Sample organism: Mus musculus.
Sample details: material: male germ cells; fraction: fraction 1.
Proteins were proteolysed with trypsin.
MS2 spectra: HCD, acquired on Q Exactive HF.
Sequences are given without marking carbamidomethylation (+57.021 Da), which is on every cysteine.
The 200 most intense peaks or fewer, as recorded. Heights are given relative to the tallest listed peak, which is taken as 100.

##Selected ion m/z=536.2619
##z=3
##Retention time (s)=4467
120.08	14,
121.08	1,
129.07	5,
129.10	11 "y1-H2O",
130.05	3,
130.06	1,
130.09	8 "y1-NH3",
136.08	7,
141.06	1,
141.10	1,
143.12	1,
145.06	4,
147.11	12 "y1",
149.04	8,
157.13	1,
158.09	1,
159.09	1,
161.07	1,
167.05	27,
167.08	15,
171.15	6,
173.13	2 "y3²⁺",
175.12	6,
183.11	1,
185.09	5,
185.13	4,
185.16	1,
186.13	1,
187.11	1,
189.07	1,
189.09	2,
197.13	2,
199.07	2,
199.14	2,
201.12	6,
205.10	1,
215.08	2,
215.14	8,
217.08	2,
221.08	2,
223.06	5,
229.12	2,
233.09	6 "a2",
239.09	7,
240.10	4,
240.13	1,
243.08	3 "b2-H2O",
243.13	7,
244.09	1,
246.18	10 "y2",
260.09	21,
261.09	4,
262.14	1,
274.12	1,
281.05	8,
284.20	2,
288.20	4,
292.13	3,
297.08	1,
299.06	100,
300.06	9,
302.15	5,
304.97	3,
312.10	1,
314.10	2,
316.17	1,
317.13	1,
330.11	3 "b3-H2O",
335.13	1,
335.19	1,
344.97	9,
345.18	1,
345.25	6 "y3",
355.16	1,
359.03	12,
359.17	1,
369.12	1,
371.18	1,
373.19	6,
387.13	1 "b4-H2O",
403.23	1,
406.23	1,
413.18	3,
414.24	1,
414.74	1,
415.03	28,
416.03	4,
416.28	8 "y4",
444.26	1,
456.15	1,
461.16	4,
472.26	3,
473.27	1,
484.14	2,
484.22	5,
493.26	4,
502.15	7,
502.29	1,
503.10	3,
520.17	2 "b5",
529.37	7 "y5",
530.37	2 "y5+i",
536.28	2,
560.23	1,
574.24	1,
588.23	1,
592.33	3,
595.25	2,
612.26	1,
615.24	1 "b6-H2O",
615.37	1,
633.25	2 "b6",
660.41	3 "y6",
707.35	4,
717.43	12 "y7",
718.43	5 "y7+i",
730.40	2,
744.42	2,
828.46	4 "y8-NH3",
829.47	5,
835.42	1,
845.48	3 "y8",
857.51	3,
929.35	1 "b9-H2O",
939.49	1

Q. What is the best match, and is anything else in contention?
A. EMSGDLEQGMLAVVK
Posterior probability: 99%

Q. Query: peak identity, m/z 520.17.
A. The peak at m/z 520.17 comes from b5, that is, the first 5 residues (EMSGD), charge 1+.

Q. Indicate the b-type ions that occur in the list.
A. b5 and b6.

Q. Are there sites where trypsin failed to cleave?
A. No.